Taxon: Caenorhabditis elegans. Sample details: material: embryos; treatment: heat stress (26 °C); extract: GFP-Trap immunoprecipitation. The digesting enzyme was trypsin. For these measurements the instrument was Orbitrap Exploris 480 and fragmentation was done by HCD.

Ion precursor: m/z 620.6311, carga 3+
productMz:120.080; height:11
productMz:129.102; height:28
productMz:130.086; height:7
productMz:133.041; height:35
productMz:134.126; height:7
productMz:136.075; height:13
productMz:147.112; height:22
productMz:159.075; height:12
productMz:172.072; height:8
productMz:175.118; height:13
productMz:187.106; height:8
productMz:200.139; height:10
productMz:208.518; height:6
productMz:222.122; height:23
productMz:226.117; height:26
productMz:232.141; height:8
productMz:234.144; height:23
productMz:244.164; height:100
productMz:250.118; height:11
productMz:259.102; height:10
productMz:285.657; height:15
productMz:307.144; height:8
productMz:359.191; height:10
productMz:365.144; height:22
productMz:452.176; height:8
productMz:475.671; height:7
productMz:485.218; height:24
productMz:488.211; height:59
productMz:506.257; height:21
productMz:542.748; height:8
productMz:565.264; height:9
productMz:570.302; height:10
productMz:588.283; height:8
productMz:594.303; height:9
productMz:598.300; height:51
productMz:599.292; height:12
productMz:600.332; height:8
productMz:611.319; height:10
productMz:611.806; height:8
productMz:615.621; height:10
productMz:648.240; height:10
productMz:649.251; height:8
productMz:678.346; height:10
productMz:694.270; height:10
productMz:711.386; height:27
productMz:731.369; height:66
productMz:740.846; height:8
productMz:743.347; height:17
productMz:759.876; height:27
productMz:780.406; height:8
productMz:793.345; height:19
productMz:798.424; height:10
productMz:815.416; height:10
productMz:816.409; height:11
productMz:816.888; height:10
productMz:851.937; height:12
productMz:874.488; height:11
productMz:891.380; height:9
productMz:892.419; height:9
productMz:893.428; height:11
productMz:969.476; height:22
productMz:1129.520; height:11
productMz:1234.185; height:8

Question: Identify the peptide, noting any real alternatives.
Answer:
1. M(ox)SHLILSGNC(cam)PQFDPK (prob. 0.99)

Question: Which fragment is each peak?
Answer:
147.112: y1
244.164: y2
359.191: y3
506.257: y4
731.369: y6
485.218: b4
598.300: b5
711.386: b6
798.424: b7
969.476: b9
1129.520: b10
565.264: b10²⁺
129.102: y1-H2O
130.086: y1-NH3
780.406: b7-H2O
570.302: a5
599.292: prec-CH4SO³⁺
259.102: internal SGN
488.211: internal PQFD
120.080: imm(F)
133.041: imm(C(cam))

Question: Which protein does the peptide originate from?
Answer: Acetyl-CoA hydrolase (CELE_ZK1320.9, Q09657), residues 88 to 103.

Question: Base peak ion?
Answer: The ion at m/z 244.164 is y2, corresponding to the last 2 residues (PK), charge 1+.

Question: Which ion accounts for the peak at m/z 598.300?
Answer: Ion: b5. m/z: 598.300. Corresponds to the first 5 residues (MSHLI), charge 1+.